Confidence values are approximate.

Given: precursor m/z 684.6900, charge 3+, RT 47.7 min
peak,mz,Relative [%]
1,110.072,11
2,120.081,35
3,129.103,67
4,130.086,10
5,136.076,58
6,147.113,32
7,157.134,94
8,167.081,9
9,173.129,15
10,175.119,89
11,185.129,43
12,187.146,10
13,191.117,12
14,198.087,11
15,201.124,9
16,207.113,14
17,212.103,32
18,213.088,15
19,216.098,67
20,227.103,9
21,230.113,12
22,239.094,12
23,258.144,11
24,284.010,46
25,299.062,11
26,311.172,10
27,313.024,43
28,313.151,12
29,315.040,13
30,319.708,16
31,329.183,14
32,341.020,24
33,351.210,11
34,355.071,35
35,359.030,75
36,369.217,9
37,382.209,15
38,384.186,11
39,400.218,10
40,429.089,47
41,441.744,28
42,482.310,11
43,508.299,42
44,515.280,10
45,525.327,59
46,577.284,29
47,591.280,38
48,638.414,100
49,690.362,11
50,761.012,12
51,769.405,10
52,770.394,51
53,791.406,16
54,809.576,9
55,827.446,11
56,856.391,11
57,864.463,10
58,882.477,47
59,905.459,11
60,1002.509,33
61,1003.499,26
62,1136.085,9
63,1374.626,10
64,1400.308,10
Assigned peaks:
| m/z | ion |
|---|---|
| 157.134 | a_2 |
| 175.119 | y_1 |
| 185.129 | b_2 |
| 198.087 | internal GSA-H2O |
| 216.098 | internal GSA |
| 258.144 | internal LGS |
| 311.172 | internal LSQ-H2O |
| 319.708 | y_5++ |
| 329.183 | internal LSQ |
| 382.209 | b_4-H2O |
| 400.218 | b_4 |
| 441.744 | y_7++ |
| 508.299 | y_4-NH3 |
| 525.327 | y_4 |
| 638.414 | y_5 |
| 770.394 | y_14++ |
| 864.463 | y_7-H2O |
| 882.477 | y_7 |
Candidate peptides:
1. ALSQLGSAVEVN[Deamidated]EDIPPRR - 90%
PTMs: deamidation on N12
Chemical formula: C87H146N26O31
Theoretical neutral mass: 2051.0647 Da
Mass error: -8.1 ppm
Matched intensity: 43%
Bonds covered: 7 of 18
Source protein: STAM-binding protein (STAMBP, O95630)
Protein's organism: Homo sapiens
Order not fixed by the main ion series: A1-L2, S3-Q4, G6-N12, E13-D14, P16-R18

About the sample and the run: The analysed material came from Homo sapiens. Proteins were digested with trypsin. Tandem mass spectra were obtained by HCD.